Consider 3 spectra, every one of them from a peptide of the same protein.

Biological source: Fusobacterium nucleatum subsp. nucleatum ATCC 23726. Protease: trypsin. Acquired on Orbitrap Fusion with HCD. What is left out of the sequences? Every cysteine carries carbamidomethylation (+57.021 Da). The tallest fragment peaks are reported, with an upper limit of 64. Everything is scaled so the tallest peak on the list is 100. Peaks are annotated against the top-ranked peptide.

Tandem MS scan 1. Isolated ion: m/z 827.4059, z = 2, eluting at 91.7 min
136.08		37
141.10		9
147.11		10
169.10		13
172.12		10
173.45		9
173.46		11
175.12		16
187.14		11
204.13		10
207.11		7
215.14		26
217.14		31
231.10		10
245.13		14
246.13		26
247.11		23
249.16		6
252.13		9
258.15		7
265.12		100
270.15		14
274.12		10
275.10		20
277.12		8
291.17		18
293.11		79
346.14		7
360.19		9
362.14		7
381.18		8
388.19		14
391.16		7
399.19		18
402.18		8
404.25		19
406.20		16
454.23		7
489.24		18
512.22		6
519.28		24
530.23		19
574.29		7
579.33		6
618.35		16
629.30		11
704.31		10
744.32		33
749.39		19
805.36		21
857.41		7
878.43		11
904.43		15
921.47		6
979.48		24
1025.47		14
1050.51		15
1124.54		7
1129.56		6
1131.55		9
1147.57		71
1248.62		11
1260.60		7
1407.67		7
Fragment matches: a2+ at 265.12, b2+ at 293.11, y11+ at 1147.57, imm(Y) at 136.08, LT internal at 215.14, y9+ at 979.48, y5+ at 519.28, b2-H2O+ at 275.10, PATEM internal at 530.23, y7+ at 749.39, y4+ at 404.25, b4-H2O+ at 489.24, PATE internal at 399.19, y3+ at 291.17, b3+ at 406.20, y6+ at 618.35, y10+ at 1050.51, b3-H2O+ at 388.19, TPA internal at 270.15, PA internal at 169.10, y8+ at 878.43, y12+ at 1248.62, LT-CO internal at 187.14, PATEMV internal at 629.30, TE internal at 231.10, y2+ at 204.13, y1+ at 147.11, PA-CO internal at 141.10, TPA-H2O internal at 252.13, y11++ at 574.29, TEM internal at 362.14, MVD internal at 346.14, LSG internal at 258.15, y11-H2O+ at 1129.56
Sequences that fit:
1. EYLTPATEMVDLSGK (prob. 0.99)

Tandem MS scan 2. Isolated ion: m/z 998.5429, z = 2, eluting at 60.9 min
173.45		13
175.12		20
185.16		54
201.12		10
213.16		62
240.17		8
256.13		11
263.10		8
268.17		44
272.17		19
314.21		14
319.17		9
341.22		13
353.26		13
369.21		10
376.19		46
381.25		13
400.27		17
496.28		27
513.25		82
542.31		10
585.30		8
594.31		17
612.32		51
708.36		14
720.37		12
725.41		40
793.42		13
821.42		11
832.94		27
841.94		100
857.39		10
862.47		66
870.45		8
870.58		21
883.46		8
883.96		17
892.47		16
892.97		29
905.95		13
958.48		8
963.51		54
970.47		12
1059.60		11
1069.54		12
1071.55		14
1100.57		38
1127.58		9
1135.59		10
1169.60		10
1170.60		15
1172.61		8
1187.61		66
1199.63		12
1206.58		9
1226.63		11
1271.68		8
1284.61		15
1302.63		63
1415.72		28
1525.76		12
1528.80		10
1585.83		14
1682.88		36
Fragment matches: y16++ at 841.94, y5+ at 513.25, y8+ at 862.47, y11+ at 1187.61, y12+ at 1302.63, b2+ at 213.16, a2+ at 185.16, y9+ at 963.51, y6+ at 612.32, y4+ at 376.19, PGL internal at 268.17, y7+ at 725.41, y10+ at 1100.57, y16+ at 1682.88, y17++ 13C at 892.97, y13+ at 1415.72, y16-H2O++ at 832.94, PGLID internal at 496.28, y1+ at 175.12, y11++ at 594.31, y17-H2O++ 13C at 883.96, y17++ at 892.47, b3+ at 314.21, y15+ at 1585.83, y13++ at 708.36, y15++ at 793.42, PGLI internal at 381.25, TPG internal at 256.13, TPGL internal at 369.21, VT internal at 201.12, y14+ at 1528.80, y11-H2O+ at 1169.60, y3+ at 319.17, y17-H2O++ at 883.46, b12+ at 1271.68, y11-H2O++ at 585.30
Sequences that fit:
1. LVTPGLIDSHTHLVHGGSR (prob. 0.99)

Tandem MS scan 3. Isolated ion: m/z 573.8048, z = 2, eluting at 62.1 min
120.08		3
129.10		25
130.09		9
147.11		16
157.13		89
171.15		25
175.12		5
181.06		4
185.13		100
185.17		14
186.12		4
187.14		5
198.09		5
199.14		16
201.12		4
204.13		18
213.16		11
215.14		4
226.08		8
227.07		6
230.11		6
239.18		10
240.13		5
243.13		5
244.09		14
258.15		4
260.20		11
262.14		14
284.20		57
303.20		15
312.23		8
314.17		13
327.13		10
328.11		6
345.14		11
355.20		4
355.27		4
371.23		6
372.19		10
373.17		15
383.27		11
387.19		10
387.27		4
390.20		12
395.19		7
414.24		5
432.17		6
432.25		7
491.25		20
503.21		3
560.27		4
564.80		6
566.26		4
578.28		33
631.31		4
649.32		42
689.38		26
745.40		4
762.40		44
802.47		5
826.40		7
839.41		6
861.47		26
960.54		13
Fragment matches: y7+ at 689.38, y1-H2O+ at 129.10, y2+ at 204.13, y1+ at 147.11, y3+ at 303.20, b2+ at 244.09, b3+ at 345.14, b3-H2O+ at 327.13, y1-NH3+ at 130.09, b2-H2O+ at 226.08, b8-H2O+ at 826.40, y4+ at 432.25, b2-NH3+ at 227.07, parent-H2O++ at 564.80, b3-NH3+ at 328.11, y4-H2O+ at 414.24, y8+ at 802.47, y2-H2O+ at 186.12
Sequences that fit:
1. QDTIGSIEVGK (prob. 0.99)
Probably mixed in: AIVVLASTQDK [z=2] - b2+ at 185.13, y2+ at 262.14, b3+ at 284.20, b4+ at 383.27, y3+ at 390.20, y4+ at 491.25, y5+ at 578.28, y6+ at 649.32, y7+ at 762.40, y8+ at 861.47, y9+ at 960.54

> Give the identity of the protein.
Imidazolonepropionase (hutI, Q8RFG1).

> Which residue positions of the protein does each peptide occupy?
EYLTPATEMVDLSGK (55-69), LVTPGLIDSHTHLVHGGSR (70-88), QDTIGSIEVGK (366-376).

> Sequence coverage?
11% of the protein: 45 of 413 residues.